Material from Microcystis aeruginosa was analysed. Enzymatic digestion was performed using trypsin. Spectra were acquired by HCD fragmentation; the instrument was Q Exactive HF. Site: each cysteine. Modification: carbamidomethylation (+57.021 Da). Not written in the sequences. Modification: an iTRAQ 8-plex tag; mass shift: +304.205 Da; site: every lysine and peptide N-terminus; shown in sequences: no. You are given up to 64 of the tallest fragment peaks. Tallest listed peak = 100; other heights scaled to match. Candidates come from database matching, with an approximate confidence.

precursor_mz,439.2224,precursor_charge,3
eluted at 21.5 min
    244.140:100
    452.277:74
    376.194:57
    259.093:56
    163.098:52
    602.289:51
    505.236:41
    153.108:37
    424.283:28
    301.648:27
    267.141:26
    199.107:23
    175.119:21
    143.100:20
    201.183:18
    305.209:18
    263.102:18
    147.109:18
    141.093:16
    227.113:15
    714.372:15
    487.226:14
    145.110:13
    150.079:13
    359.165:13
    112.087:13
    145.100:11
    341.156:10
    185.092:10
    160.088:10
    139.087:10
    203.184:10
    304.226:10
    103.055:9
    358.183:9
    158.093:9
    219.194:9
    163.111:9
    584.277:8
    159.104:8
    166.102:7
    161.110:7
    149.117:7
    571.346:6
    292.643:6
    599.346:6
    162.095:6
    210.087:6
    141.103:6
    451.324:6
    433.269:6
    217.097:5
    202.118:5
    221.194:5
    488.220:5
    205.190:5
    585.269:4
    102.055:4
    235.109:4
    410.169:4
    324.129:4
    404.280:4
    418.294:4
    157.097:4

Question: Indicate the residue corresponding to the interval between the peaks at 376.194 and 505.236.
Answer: They sit 129.042 apart, and that matches glutamate (E) (residue mass 129.043).

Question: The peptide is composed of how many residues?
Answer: A total of 8 residues.

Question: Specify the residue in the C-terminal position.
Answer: Residue: arginine (R).

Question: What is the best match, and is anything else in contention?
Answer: FFDPENSR, almost certain

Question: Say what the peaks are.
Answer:
- 102.055: Imm-E
- 112.087: Imm-R-NH3
- 158.093: y1-NH3
- 175.119: y1
- 235.109: internal FD-CO
- 244.140: y2-H2O
- 263.102: internal FD
- 292.643: y5-H2O^2
- 301.648: y5^2
- 358.183: y3-H2O
- 359.165: y6^2
- 376.194: y3
- 424.283: a1
- 452.277: b1
- 487.226: y4-H2O
- 505.236: y4
- 584.277: y5-H2O
- 599.346: b2
- 602.289: y5
- 714.372: b3

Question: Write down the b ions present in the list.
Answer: b1, b2 and b3.

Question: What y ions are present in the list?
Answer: y1, y3, y4, y5 and y6.

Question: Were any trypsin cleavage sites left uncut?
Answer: No site was missed.